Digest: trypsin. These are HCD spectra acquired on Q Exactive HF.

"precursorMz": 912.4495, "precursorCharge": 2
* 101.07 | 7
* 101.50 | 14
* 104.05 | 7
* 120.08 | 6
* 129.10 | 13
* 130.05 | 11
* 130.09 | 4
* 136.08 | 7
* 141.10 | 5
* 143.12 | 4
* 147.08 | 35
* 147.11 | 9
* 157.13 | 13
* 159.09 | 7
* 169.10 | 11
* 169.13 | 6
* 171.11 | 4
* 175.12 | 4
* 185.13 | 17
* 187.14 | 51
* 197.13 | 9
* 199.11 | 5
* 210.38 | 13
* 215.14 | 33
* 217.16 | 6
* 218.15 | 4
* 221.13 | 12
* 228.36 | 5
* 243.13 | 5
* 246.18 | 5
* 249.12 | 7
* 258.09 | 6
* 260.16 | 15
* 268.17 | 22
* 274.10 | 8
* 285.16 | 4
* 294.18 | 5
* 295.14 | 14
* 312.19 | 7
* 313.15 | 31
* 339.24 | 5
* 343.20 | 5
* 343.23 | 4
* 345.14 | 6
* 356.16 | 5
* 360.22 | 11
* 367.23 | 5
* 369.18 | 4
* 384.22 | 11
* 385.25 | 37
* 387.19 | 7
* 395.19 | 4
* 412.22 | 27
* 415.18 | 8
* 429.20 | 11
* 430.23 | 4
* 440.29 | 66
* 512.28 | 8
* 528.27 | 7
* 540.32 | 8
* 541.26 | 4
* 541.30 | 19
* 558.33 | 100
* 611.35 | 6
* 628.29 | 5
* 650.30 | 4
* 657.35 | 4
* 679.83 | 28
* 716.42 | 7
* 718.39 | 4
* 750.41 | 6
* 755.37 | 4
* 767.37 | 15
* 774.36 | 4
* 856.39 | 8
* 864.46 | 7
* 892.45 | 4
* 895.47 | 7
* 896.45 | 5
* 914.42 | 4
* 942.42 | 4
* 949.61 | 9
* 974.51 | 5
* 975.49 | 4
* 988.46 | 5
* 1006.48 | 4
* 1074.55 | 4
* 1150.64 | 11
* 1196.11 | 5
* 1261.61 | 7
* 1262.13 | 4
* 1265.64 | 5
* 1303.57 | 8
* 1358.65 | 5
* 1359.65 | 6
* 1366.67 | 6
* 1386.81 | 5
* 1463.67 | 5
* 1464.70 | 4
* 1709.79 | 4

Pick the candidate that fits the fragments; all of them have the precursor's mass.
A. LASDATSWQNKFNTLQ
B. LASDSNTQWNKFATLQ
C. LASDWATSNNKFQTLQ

Option A. Matched b and y ion counts: 9 for A, 5 for B and 5 for C.

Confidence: confident, 99%
Peak labels: Q immonium at 101.07, F immonium at 120.08, y1-NH3 at 130.05, y1 at 147.08, a2 at 157.13, W immonium at 159.09, b2 at 185.13, y2-NH3 at 243.13, y2 at 260.16, y3-H2O at 343.20, b4-H2O at 369.18, b4 at 387.19, b6-H2O at 541.26, b7-H2O at 628.29, y6 at 750.41, b14-NH3²⁺ at 774.36, y7 at 864.46, b9-H2O at 942.42, y8-H2O at 974.51, y8-NH3 at 975.49, y10 at 1265.64, y11 at 1366.67, b13 at 1463.67